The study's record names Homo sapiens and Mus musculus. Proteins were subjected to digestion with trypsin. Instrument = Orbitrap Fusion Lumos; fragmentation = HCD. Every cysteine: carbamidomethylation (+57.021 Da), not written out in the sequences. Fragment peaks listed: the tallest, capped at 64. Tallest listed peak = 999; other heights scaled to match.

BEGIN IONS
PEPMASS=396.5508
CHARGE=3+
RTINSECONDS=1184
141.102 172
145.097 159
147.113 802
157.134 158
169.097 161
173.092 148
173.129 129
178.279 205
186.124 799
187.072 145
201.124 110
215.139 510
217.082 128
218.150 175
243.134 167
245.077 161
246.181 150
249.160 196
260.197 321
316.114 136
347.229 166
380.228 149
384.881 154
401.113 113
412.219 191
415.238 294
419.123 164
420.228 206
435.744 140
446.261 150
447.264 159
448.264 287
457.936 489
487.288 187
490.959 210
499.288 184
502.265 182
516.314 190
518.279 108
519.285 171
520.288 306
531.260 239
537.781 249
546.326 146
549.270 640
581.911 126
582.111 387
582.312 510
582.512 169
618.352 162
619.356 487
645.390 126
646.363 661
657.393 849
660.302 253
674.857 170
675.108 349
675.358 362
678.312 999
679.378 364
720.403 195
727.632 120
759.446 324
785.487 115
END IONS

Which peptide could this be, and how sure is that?
1. IADELGNRTAK (confidence 99%)

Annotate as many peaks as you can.
- 147.113: y1
- 157.134: a2
- 201.124: y2-NH3
- 218.150: y2
- 380.228: y7++
- 435.744: y8-H2O++
- 502.265: y9++
- 537.781: y10++
- 646.363: y6
- 759.446: y7

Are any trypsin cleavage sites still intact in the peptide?
1; cleavage was missed after R8.